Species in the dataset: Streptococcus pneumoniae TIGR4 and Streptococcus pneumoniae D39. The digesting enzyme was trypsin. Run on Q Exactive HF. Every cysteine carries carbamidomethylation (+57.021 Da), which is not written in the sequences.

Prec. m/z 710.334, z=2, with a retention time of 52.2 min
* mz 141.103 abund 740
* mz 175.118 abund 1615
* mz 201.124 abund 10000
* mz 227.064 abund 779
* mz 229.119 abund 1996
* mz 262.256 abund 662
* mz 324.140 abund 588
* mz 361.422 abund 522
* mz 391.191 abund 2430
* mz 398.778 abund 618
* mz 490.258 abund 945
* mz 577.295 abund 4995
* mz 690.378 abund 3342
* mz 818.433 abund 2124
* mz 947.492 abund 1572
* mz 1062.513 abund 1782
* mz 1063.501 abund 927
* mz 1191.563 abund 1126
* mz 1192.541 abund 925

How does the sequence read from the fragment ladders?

A precursor at m/z 710.334 with charge 2+ means a neutral mass of 1418.653 Da.

Here is the y series, read from the C-terminus and starting from water plus a proton (19.018):
y1 175.118: +156.100 = R
y3 391.191: +216.073 = tentatively D + T, or E + S, order unknown
y4 490.258: +99.067 = V
y5 577.295: +87.037 = S
y6 690.378: +113.083 = L/I
y7 818.433: +128.055 = Q
y8 947.492: +129.059 = E
y9 1062.513: +115.021 = D
y10 1191.563: +129.050 = E
From the final y ion to the full peptide (MH+): 228.10 = tentatively D + L/I, or E + V, or M + P, or N + N, order unknown

Partial sequence: (228.10 Da)EDEQLSV(216.073 Da)R. I and L are not distinguished.

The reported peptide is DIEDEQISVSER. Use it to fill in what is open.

DI weighs 228.111, for the gap of 228.10.
SE weighs 216.075, for the gap of 216.073.
Its calculated mass is 1418.653 Da, and the precursor gives 1418.653.

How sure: 99%
Peak identities:
y1: 175.118
a2: 201.124
b2: 229.119
y3: 391.191
y4: 490.258
y5: 577.295
y6: 690.378
y7: 818.433
y8: 947.492
y9: 1062.513
y10: 1191.563